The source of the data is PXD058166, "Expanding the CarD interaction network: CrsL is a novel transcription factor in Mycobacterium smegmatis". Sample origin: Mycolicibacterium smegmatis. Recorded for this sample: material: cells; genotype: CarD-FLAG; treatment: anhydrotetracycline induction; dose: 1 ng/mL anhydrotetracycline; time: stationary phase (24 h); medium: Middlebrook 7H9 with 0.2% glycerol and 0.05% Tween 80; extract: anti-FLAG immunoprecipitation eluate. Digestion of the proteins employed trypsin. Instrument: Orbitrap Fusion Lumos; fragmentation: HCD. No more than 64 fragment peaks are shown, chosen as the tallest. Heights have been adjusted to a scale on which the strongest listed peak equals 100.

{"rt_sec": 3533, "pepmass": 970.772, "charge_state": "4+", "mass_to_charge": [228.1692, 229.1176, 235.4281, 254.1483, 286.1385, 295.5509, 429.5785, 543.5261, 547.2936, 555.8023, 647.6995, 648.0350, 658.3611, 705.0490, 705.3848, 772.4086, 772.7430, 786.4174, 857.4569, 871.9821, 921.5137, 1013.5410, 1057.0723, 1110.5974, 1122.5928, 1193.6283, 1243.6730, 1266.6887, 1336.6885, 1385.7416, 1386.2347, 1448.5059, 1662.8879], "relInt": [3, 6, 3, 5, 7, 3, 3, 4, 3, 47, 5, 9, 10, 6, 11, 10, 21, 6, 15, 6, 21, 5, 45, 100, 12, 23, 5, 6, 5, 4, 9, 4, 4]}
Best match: VKVQPDLTLPGHPNVFVVGDMAAVEGVPGVAQGAIQGGR - 90%
Calculated mass: 3879.0465 Da
Share of listed intensity explained: 93%
Bond coverage: 14 of 38
From protein: NADH:ubiquinone reductase (non-electrogenic) (ndh, A0QYD6)
Measured neutral mass: 3879.059 Da
Order not shown by the fragments: V1-K2, V3-F16, G19-D20, V24-E25, G26-V27, G29-V30, G33-R39
Interpreted peaks:
y7: 658.3611
y8: 786.4174
y9: 857.4569
y11: 1013.5410
y12: 1110.5974
y12 2+: 555.8023
y14: 1266.6887
b2: 228.1692
b16 2+: 871.9821
b17 2+: 921.5137
b18 3+: 647.6995
b20 2+: 1057.0723
b20 3+: 705.0490
b21 2+: 1122.5928
b22 3+: 772.4086
b23 2+: 1193.6283
b27 2+: 1385.7416
y12-NH3 2+: 547.2936
int. DL: 229.1176
int. GVP: 254.1483
int. VEG: 286.1385
b18 3+ isotope: 648.0350
b20 3+ isotope: 705.3848
b22 3+ isotope: 772.7430
b27 2+ isotope: 1386.2347